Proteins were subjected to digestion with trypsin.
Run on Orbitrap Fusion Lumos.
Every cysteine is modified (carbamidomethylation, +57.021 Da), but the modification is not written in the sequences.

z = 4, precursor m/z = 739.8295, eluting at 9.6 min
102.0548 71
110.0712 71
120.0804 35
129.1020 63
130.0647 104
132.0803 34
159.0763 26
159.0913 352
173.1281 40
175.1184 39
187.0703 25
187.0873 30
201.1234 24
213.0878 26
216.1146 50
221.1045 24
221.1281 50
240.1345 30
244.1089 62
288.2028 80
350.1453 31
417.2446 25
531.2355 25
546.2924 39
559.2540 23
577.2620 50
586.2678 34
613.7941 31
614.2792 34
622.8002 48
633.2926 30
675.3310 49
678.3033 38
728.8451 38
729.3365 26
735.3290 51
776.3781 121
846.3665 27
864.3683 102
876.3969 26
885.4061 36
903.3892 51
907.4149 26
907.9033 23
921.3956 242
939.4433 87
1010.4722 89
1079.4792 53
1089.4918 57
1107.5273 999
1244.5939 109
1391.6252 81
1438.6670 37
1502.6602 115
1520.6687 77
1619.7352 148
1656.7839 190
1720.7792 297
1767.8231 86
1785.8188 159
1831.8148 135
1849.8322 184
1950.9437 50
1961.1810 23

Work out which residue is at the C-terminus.
Arginine (R).

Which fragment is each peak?
y1	175.1184
y2	288.2028
y3	417.2446
y4	546.2924
y5	675.3310
y6	776.3781
y7	939.4433
y8	1010.4722
y9	1107.5273
y10	1244.5939
y10^2+	622.8002
y11	1391.6252
y12	1520.6687
y13	1619.7352
y14	1720.7792
y15	1849.8322
b5	577.2620
b6	678.3033
b7	735.3290
b8	864.3683
b9	921.3956
y10-18^2+	613.7941
y10-17^2+	614.2792
y12-18	1502.6602
y14-64	1656.7839
y15-64	1785.8188
y15-18	1831.8148
b2-18	240.1345
b5-18	559.2540
b8-18	846.3665
b9-18	903.3892
int(TG)	159.0763
int(TV-28)	173.1281
int(GE)	187.0703
int(TV)	201.1234
int(GW-28)	216.1146
int(GW)	244.1089
immonium E	102.0548
immonium H	110.0712
immonium F	120.0804
immonium W	159.0913

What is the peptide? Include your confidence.
KEFGDTGEGWETVEM[Oxidation]HPAYTEEELR
Match probability: 99%

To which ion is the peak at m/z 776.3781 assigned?
Ion y6 is the peak at m/z 776.3781: the last 6 residues (TEEELR), charge 1+.